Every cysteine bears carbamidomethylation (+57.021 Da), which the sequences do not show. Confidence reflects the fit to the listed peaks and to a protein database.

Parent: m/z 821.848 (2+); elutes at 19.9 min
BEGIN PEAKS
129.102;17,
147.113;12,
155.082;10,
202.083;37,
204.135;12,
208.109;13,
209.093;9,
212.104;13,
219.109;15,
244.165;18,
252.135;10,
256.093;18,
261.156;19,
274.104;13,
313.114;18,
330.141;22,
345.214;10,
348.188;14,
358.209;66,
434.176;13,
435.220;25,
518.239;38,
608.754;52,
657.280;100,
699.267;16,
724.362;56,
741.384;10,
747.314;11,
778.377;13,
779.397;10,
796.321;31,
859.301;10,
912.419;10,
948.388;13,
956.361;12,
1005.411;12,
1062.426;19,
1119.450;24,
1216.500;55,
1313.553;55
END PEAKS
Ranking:
#1 SNQPPGGGGGSGGDCPGGK (confident, 99%)
Modifications: only the fixed ones
Intensity explained: 66%
Precursor neutral mass: 1641.681 Da
Order taken from the database: S1-N2, G9-S11, G12-D14
Peaks accounted for:
129.102 y(1)-H2O
147.113 y(1)
155.082 internal-PG
202.083 b(2)
204.135 y(2)
212.104 internal-PGG
252.135 internal-PPG
261.156 y(3)
313.114 b(3)-NH3
330.141 b(3)
358.209 y(4)
518.239 y(5)
608.754 y(15)++
657.280 y(16)++
747.314 y(8)
948.388 y(11)
1005.411 y(12)
1062.426 y(13)
1119.450 y(14)
1216.500 y(15)
1313.553 y(16)

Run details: Sample origin: Homo sapiens. Sample details: clinical group: histologically normal; time: fetal; material: brain; extract: basic reversed-phase peptide fractionation; method: basic reversed-phase fractionation, LTQ Orbitrap Elite; fraction: 17. Ion dissociation was performed by HCD.